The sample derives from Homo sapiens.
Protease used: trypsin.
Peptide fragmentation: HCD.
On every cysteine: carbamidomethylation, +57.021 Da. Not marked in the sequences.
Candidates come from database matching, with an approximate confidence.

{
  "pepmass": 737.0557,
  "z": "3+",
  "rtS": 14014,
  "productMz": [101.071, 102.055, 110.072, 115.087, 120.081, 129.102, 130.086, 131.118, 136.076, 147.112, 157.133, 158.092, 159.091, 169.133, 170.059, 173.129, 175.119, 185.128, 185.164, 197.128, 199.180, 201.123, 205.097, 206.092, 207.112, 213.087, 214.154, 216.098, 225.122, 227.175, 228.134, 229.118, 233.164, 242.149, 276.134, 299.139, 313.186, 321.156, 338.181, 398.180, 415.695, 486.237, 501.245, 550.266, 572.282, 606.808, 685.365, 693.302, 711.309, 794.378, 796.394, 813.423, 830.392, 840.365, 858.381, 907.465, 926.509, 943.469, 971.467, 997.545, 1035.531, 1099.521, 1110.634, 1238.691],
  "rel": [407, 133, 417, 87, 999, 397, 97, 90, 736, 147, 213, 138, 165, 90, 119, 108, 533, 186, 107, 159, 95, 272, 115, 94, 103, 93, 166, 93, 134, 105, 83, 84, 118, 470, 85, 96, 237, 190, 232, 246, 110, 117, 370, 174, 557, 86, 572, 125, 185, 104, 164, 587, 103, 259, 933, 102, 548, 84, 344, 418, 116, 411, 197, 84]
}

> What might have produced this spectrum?
M(+15.99)LHPDTFIQLALQLAYYR
How sure: 0.99
Not ruled out: none

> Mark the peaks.
120.081 -> immonium F; 858.381 -> b7; 136.076 -> immonium Y; 813.423 -> y6; 685.365 -> y5; 572.282 -> y4; 926.509 -> y7; 175.119 -> y1; 242.149 -> int. IQ; 997.545 -> y8; 110.072 -> immonium H; 1099.521 -> b9; 101.071 -> immonium Q; 501.245 -> y3; 971.467 -> b8; 840.365 -> b7-H2O; 313.186 -> int. QLA; 338.181 -> y2; 157.133 -> int. LA-CO; 1110.634 -> y9; 321.156 -> y2-NH3; 185.128 -> int. LA; 711.309 -> b6; 550.266 -> b9^2; 214.154 -> int. IQ-CO; 796.394 -> y6-NH3; 197.128 -> b2-CH4SO; 158.092 -> y1-NH3; 693.302 -> b6-H2O; 486.237 -> b8^2; 1035.531 -> b9-CH4SO; 794.378 -> b7-CH4SO; 907.465 -> b8-CH4SO; 213.087 -> int. PD; 606.808 -> b10^2; 943.469 -> a8; 1238.691 -> y10

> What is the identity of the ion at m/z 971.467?
m/z 971.467 corresponds to b8, i.e. the first 8 residues (MLHPDTFI), charge 1+.

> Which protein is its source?
Peroxisomal carnitine O-octanoyltransferase (CROT, Q9UKG9), residues 413 to 430.